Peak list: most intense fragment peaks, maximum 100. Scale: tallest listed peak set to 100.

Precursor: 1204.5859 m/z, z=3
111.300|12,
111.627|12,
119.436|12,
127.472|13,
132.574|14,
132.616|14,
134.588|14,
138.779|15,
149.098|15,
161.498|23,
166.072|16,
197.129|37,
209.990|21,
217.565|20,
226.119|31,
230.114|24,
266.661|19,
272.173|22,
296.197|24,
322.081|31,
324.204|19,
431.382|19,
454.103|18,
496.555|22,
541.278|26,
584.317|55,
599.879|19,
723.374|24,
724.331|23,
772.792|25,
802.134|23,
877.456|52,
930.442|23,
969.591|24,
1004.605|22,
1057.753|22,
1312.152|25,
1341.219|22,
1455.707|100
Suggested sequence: S(ph)PGLPQPAFPPGQTAPVVFSTPQATQMNTPSQPR (55%)
Measured neutral mass: 3610.736 Da
Matched peaks:
| m/z | ion |
|---|---|
| 272.17 | y2 |
| 296.20 | internal PVV |
| 322.08 | b3 |
| 541.28 | internal PQPAF |
| 584.32 | y5 |
| 877.46 | b9-H3PO4 |
| 930.44 | y8 |
| 1455.71 | y13 |

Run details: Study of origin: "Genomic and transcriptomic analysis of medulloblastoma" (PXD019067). The analysed material came from Mus musculus. The sample: material: cerebellar neural progenitor cells (primary culture); extract: phosphopeptides. Proteins were cut into peptides with trypsin. Instrument of acquisition: LTQ Orbitrap Elite.